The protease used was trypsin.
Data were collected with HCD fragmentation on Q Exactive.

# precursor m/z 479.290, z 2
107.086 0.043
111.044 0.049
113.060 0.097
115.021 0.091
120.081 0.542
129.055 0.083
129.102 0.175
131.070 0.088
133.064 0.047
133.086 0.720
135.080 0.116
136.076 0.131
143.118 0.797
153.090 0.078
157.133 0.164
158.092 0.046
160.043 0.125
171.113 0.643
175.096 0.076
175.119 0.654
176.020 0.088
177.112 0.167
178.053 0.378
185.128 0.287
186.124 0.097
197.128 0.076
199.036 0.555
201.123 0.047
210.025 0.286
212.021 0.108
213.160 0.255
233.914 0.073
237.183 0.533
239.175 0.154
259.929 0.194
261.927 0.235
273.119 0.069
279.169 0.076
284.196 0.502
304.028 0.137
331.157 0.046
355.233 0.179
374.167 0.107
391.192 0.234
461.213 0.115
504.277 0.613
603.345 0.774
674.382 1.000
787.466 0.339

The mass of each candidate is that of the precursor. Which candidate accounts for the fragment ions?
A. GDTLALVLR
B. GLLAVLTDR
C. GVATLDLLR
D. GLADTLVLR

Which one? B, GLLAVLTDR. Count the b and y ions that match: 1 for A, 9 for B, 1 for C and 3 for D.

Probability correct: 0.99
Fragment matches: a(2) at 143.118, internal LA-CO at 157.133, y(1)-NH3 at 158.092, b(2) at 171.113, y(1) at 175.119, internal LA at 185.128, internal VL at 213.160, y(2)-NH3 at 273.119, b(3) at 284.196, b(4) at 355.233, y(3)-NH3 at 374.167, y(3) at 391.192, y(4) at 504.277, y(5) at 603.345, y(6) at 674.382, y(7) at 787.466